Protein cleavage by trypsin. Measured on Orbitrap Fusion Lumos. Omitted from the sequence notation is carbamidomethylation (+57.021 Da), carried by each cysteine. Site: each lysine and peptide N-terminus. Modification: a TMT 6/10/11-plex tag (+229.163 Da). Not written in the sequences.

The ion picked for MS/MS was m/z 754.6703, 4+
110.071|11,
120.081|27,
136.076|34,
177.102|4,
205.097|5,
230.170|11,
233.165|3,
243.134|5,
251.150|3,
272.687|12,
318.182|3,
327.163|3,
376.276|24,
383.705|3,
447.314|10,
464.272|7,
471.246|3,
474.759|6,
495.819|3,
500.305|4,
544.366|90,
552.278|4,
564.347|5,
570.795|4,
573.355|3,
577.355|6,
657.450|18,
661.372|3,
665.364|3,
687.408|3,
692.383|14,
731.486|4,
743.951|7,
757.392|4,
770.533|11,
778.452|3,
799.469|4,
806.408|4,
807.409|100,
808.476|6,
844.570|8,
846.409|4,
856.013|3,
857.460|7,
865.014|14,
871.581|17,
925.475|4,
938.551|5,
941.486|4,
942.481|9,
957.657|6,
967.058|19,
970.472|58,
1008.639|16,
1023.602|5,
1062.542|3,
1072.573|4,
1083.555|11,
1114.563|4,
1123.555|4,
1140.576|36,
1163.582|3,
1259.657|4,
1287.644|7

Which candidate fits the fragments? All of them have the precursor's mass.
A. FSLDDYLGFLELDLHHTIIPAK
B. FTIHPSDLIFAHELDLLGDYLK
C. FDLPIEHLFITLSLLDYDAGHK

Choice A, FSLDDYLGFLELDLHHTIIPAK. Matched b and y ions by option: 24 for A, 1 for B and 2 for C.

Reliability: firm, 99%
Marked peaks: 110.07 imm. H | 120.08 imm. F | 136.08 imm. Y | 177.10 internal-GF-CO | 205.10 internal-GF | 230.17 cleaved tag | 243.13 internal-LE | 251.15 internal-LH | 272.69 y3++ | 318.18 internal-LGF | 376.28 y1+ | 447.31 y2+ | 464.27 b2+ | 471.25 internal-LELD | 495.82 y7-H2O++ | 544.37 y3+ | 564.35 y8-H2O++ | 573.36 y8++ | 577.36 b3+ | 657.45 y4+ | 687.41 y10++ | 692.38 b4+ | 743.95 y11++ | 770.53 y5+ | 799.47 y12-H2O++ | 807.41 b5+ | 808.48 y12++ | 856.01 y13-H2O++ | 865.01 y13++ | 871.58 y6+ | 938.55 y14++ | 942.48 a6+ | 967.06 y15++ | 970.47 b6+ | 1008.64 y7+ | 1023.60 y16++ | 1083.56 b7+ | 1114.56 b17-H2O++ | 1140.58 b8+ | 1259.66 a9+ | 1287.64 b9+